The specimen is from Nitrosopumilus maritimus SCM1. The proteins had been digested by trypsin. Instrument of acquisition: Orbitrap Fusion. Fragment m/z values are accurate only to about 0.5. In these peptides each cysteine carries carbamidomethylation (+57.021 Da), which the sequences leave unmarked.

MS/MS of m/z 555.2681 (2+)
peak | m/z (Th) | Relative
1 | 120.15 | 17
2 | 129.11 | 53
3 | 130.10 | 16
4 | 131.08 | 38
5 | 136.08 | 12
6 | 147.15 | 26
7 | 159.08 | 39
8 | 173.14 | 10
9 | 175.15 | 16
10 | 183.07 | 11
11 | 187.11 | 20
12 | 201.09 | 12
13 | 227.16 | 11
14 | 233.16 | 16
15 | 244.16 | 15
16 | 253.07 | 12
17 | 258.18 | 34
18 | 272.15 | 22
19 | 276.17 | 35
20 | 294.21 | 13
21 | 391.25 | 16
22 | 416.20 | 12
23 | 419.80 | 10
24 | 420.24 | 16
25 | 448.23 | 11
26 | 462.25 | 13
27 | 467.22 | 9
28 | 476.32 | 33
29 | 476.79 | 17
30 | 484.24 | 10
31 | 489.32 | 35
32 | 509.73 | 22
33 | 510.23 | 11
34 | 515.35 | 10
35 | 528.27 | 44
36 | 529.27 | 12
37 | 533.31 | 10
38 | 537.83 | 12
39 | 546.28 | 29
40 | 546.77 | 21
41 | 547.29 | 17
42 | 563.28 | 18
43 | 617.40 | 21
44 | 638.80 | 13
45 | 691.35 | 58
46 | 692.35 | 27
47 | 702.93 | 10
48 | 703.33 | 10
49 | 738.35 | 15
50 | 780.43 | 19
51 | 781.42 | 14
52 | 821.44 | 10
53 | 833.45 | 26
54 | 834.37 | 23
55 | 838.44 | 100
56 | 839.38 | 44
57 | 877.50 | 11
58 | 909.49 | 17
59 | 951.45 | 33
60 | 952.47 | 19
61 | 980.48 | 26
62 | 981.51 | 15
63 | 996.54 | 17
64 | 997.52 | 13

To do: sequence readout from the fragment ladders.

The precursor has m/z 555.2681 and charge 2+, which gives a neutral mass of 1108.522 Da.

The y-ion series, read from the C-terminus, with a start of 19.018 (water plus a proton):
y1 147.15: +128.13 = K/Q
y2 276.17: +129.02 = E
y3 391.25: +115.08 = D
y4 528.27: +137.02 = H
y5 691.35: +163.08 = Y
y6 838.44: +147.09 = F
y7 951.45: +113.01 = L/I
From the last y ion up to MH+: 158.08 = tentatively A + S, or G + T, order unknown

Take a proton (1.007) as the start and read the b series from the N-terminus:
b2 159.08: +158.07 = tentatively A + S, or G + T, order unknown
b3 272.15: +113.07 = L/I

So far the sequence reads (158.07 Da)LFYHDE(K/Q), with masses in place of the unread parts. L stands for leucine or isoleucine, which have the same mass.

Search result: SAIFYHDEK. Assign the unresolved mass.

Gap 158.07 -> SA (158.069)
The peptide's calculated mass is 1108.519 Da.

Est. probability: 0.99
Assignments:
- y1, 147.15
- y2, 276.17
- y3, 391.25
- y4, 528.27
- y5, 691.35
- y6, 838.44
- y6^2, 419.80
- y7, 951.45
- y7^2, 476.32
- b2, 159.08
- b3, 272.15
- y1-H2O, 129.11
- y2-H2O, 258.18
- y4-H2O, 510.23
- a2, 131.08
- a3, 244.16
- parent-H2O^2, 546.28
- imm. F, 120.15
- imm. Y, 136.08
- y4 M+1, 529.27
- y5 M+1, 692.35
- y6 M+1, 839.38
- y7 M+1, 952.47